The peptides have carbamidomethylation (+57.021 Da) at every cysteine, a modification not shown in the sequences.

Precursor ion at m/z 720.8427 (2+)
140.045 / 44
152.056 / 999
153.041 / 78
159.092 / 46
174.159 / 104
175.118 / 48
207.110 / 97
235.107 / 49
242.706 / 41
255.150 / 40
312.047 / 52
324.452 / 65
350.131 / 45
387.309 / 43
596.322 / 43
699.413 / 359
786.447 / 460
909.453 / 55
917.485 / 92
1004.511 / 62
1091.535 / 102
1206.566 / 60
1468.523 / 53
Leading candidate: FSDSSMSPSLLNR [confident]
Elemental formula: C60H97N17O22S
Theoretical neutral mass: 1439.6715 Da
Matched intensity: 45%
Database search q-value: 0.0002
Source protein: Probable ATP-dependent RNA helicase DDX52 (ddx-52, Q21736)
Species: Caenorhabditis elegans
Measured neutral mass: 1439.671 Da
Ions assigned: {"175.12": "y1+", "207.11": "a2+", "235.11": "b2+", "350.13": "b3+", "699.41": "y6+", "786.45": "y7+", "917.49": "y8+", "1004.51": "y9+", "1091.54": "y10+", "1206.57": "y11+"}

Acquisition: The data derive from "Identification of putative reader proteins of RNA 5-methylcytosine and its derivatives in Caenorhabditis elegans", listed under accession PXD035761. Species sampled: Caenorhabditis elegans. Recorded for this sample: material: whole worm lysate, RNA bait pulldown; time: gravid adult; medium: NGM plates with E. coli HB101. Protein cleavage by trypsin. Instrument of acquisition: Q Exactive. Multiply charged fragments may be listed at their singly charged m/z, since the data were charge-deconvoluted.